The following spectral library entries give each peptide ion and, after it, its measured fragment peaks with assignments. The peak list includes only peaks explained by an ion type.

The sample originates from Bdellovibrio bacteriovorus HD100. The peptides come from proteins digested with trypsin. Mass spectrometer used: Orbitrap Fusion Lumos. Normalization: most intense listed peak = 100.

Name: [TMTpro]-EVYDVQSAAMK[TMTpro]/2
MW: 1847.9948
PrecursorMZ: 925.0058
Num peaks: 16
305.2145 32 cleaved tag
434.2567 100 b1
451.3194 84 y1
533.3212 72 b2
582.3602 63 y2
653.3961 50 y3
696.3879 36 b3
724.4324 41 y4
910.4788 78 b5
922.4965 35 y6-NH3
939.5241 63 y6
1178.5985 20 b8-H2O
1196.6224 27 b8
1267.6482 38 b9
1316.6741 28 y9
1415.7352 22 y10
Confidence in the match: 0.99

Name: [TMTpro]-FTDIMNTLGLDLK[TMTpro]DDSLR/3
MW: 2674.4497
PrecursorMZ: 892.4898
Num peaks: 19
305.2154 22 cleaved tag
375.2338 54 y3
424.2882 13 a1
452.2823 100 b1
490.2600 57 y4
575.8393 25 y7²⁺
605.2925 11 y5
633.3546 9 y8²⁺
668.3564 58 b3
781.4404 36 b4
886.8223 31 prec-NH3³⁺
912.4785 21 b5
1037.5935 11 y6
1150.6718 22 y7
1265.7063 17 y8
1435.8081 25 y10
1525.7920 13 b11
1548.8796 12 y11
1895.0122 10 y14
Confidence in the match: 0.99

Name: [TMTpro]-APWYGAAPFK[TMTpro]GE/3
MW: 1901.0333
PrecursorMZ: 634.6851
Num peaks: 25
136.0753 49 imm. Y
217.1329 15 internal PF-CO
221.0915 9 internal YG
245.1281 6 internal PF
284.1387 4 internal PW
292.1280 5 internal YGA
305.2136 14 cleaved tag
348.2558 5 a1
376.2508 51 b1
441.2553 38 y5²⁺
473.3035 8 b2
490.3297 6 internal K[TMTpro]G
580.3756 4 internal FK[TMTpro]
631.3867 11 a3
637.3834 28 y3
659.3826 100 b3
677.4269 10 internal PFK[TMTpro]
784.4507 19 y4
794.4522 4 a4
822.4464 6 b4
879.4664 23 b5
881.5029 61 y5
950.5013 12 b6
952.5331 5 y6
1021.5430 6 b7
Confidence in the match: 0.99

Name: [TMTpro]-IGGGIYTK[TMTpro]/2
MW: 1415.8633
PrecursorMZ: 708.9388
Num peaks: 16
305.2140 61 cleaved tag
390.3039 47 a1
418.2983 100 b1
451.3198 54 y1
475.3198 22 b2
532.3405 14 b3
552.3670 53 y2
589.3629 37 b4
674.4512 26 a5
702.4471 52 b5
715.4304 55 y3
865.5102 23 b6
885.5357 9 y5
942.5566 9 y6
966.5595 16 b7
999.5787 43 y7
Confidence in the match: 0.99